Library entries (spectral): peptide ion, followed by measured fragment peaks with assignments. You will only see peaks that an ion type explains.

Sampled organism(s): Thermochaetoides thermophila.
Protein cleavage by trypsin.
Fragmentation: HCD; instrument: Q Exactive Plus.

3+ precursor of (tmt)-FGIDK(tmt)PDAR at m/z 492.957
112.087 2.15 = imm. R-17
120.081 2.30 = imm. F
158.092 3.56 = y1-17
175.119 11.92 = y1
229.129 4.27 = y2-17
230.170 20.10 = cleaved tag
246.155 88.28 = y2
349.243 2.08 = a1
377.238 4.16 = b1
408.249 17.02 = y5^2
434.259 4.57 = b2
441.208 2.16 = y4-17
458.233 2.68 = y4
510.317 13.83 = b5^2
547.343 3.27 = b3
550.815 4.14 = y8^2
570.343 9.15 = DK(tmt)P internal
616.357 100.00 = b7^2
651.874 3.12 = b8^2
662.372 36.33 = b4
685.373 1.85 = DK(tmt)PD internal
Chance of being right: 99%

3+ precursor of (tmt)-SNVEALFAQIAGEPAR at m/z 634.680
120.080 58.89 = imm. F
169.097 2.36 = PA internal
175.118 9.54 = y1
191.117 4.51 = FA-28 internal
200.102 7.84 = AQ internal
214.154 2.66 = QI-28 internal
219.112 7.33 = FA internal
230.169 3.74 = cleaved tag
242.149 2.54 = QI internal
261.159 2.44 = LF internal
313.186 1.88 = AQI internal
326.181 14.71 = y3-17
343.208 28.74 = y3
347.170 5.93 = FAQ internal
412.223 3.93 = y8-18^2
431.243 5.05 = b2
472.250 5.19 = y4
502.319 3.60 = a3
529.271 48.24 = y5
530.313 10.99 = b3
600.309 85.21 = y6
659.352 31.42 = b4
702.397 4.13 = a5
713.393 39.50 = y7
730.392 97.75 = b5
815.482 5.88 = a6
824.422 9.09 = y8-17
841.451 25.83 = y8
843.475 100.00 = b6
895.462 2.69 = y9-17
912.488 22.60 = y9
962.548 2.79 = a7
990.544 17.93 = b7
1042.529 2.48 = y10-17
1059.556 11.33 = y10
1061.580 13.90 = b8
1189.639 8.81 = b9
Chance of being right: 99%